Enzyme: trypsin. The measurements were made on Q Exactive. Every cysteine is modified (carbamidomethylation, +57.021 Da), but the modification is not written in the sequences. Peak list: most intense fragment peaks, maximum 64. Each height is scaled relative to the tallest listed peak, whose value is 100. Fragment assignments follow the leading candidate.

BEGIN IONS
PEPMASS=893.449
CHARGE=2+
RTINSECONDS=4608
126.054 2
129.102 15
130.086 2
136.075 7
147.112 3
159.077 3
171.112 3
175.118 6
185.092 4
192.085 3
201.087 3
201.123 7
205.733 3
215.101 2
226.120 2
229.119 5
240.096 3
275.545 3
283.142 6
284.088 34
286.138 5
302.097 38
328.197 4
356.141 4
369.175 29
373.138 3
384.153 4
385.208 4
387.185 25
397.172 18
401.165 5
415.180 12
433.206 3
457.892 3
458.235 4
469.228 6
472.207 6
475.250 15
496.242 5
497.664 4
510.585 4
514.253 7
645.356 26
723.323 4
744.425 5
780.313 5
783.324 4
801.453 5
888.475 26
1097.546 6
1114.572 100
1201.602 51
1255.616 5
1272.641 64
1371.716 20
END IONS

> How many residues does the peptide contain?
Its length is 18 residues.

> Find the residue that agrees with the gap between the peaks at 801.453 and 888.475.
Observed difference: 87.022. Matching residue: serine (S). Residue mass: 87.032.

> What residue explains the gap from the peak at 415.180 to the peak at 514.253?
The gap is 99.073, which matches valine (V), residue mass 99.068.

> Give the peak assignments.
147.112 y1, 475.250 y4, 645.356 y6, 744.425 y7, 801.453 y8, 888.475 y9, 1114.572 y11, 1201.602 y12, 1272.641 y13, 1371.716 y14, 302.097 b3, 415.180 b4, 514.253 b5, 129.102 y1-H2O, 130.086 y1-NH3, 201.123 y2-NH3, 328.197 y3-H2O, 1097.546 y11-NH3, 1255.616 y13-NH3, 284.088 b3-H2O, 397.172 b4-H2O, 496.242 b5-H2O, 159.077 a2, 387.185 a4, 171.112 internal-VA, 185.092 internal-SP, 229.119 internal-DI, 286.138 internal-GDI, 385.208 internal-GDIV, 401.165 internal-SPES

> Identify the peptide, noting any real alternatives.
EGDIVASPESGVGLEQAK (confident, 99%)